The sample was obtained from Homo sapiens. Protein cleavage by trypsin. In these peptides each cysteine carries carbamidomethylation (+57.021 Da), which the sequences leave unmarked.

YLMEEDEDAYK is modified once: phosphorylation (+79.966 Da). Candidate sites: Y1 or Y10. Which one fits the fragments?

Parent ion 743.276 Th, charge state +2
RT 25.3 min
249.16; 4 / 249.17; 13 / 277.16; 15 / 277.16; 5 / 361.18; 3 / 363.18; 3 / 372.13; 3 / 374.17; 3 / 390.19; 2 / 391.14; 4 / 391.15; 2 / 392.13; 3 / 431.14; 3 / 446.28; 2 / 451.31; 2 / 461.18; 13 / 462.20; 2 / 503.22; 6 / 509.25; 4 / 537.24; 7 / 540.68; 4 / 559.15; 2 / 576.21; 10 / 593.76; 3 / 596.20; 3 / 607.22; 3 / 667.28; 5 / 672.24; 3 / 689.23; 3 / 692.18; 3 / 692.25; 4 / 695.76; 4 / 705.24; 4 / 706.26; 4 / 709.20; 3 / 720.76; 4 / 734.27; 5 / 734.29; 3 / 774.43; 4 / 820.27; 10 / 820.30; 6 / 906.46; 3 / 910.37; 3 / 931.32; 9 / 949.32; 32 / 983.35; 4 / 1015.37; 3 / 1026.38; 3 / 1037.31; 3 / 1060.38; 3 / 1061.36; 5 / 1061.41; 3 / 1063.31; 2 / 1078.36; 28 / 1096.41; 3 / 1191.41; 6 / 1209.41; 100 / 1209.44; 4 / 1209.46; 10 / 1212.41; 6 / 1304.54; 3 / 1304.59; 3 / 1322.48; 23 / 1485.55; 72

The position is Y10, as in YLMEEDEDAY[Phospho]K. Y10 fits y7 at 949.32, y8 at 1078.36 and y9 at 1209.41; the alternative, Y1, fails to.

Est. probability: 99%
Assigned peaks: 249.16 (a2) | 277.16 (b2) | 372.13 (y2-H2O) | 374.17 (internal LME) | 390.19 (b3-H2O) | 461.18 (y3) | 503.22 (internal LMEE) | 537.24 (b4) | 576.21 (y4) | 596.20 (y9-H2O++) | 705.24 (y5) | 734.27 (p-H2O++) | 820.27 (y6) | 931.32 (y7-H2O) | 949.32 (y7) | 1078.36 (y8) | 1096.41 (b9) | 1209.41 (y9) | 1322.48 (y10) | 1485.55 (p)